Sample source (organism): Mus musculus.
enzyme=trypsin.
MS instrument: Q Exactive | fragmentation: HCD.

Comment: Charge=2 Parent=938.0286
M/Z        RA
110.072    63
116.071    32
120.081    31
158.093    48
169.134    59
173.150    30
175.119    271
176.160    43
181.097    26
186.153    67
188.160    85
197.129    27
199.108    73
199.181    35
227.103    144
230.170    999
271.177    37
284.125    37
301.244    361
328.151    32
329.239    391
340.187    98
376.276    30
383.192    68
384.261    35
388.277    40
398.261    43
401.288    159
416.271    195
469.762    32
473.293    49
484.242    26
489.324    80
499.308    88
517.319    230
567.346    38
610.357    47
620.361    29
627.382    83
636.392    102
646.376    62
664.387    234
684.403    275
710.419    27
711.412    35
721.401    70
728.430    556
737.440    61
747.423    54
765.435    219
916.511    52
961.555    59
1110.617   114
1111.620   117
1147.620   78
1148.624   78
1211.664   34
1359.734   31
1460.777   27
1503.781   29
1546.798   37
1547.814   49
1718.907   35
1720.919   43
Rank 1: [+229.1629]-VSTFTPVADTPELLR
Confidence in the match: 99%
Mods: a TMT 6/10/11-plex tag on the N-terminus; Calculated monoisotopic mass: 1874.0352 Da; Bond coverage: 10 of 14; Taxon: Mus musculus; Order not shown by the fragments: P6-V7, A8-D9, P11-E12
Ion assignments:
120.08 → immonium F
158.09 → y1-NH3
169.13 → int. PV-CO
175.12 → y1
181.10 → int. TP-H2O
197.13 → int. PV
199.11 → int. TP
227.10 → int. PE
230.17 → intact tag
271.18 → y2-NH3
301.24 → a1
328.15 → int. TPE
329.24 → b1
340.19 → int. PEL
383.19 → int. PVAD
384.26 → y3-NH3
388.28 → a2
398.26 → b2-H2O
401.29 → y3
416.27 → b2
484.24 → int. PVADT
489.32 → a3
499.31 → b3-H2O
517.32 → b3
610.36 → y5-NH3
627.38 → y5
636.39 → a4
646.38 → b4-H2O
664.39 → b4
710.42 → y6-H2O
728.43 → y6
737.44 → a5
747.42 → b5-H2O
765.44 → b5
961.56 → b7
1110.62 → y10
1111.62 → y10 13C
1147.62 → b9
1148.62 → b9 13C
1211.66 → y11